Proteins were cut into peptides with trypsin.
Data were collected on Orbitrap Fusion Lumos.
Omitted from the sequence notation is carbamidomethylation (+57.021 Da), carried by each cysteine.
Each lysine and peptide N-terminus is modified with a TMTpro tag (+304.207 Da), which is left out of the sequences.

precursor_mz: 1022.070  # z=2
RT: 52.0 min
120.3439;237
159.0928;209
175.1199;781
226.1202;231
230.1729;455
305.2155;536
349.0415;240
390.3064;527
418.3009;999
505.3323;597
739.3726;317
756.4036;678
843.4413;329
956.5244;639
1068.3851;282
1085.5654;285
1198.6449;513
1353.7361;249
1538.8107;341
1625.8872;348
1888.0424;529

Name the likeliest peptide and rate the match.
{"LSPGWLELSPGGQLER": "99%"}

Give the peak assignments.
175.1199: y1 +R
756.4036: y7
843.4413: y8 +S
956.5244: y9 +L
1085.5654: y10 +E
1198.6449: y11 +L
1538.8107: y14 +PGW
418.3009: b1 +L
505.3323: b2 +S
739.3726: y7-17
390.3064: a1
159.0928: imm(W)
305.2155: cleaved tag

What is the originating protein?
Telomere length regulation protein TEL2 homolog (Telo2, Q9DC40), residues 70 to 85 (other genes whose proteins hold it: 1).

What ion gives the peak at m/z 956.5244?
You are looking at y9 at m/z 956.5244, which corresponds to the last 9 residues (LSPGGQLER), charge 1+.

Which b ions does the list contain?
b1 and b2.

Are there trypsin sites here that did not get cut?
Zero.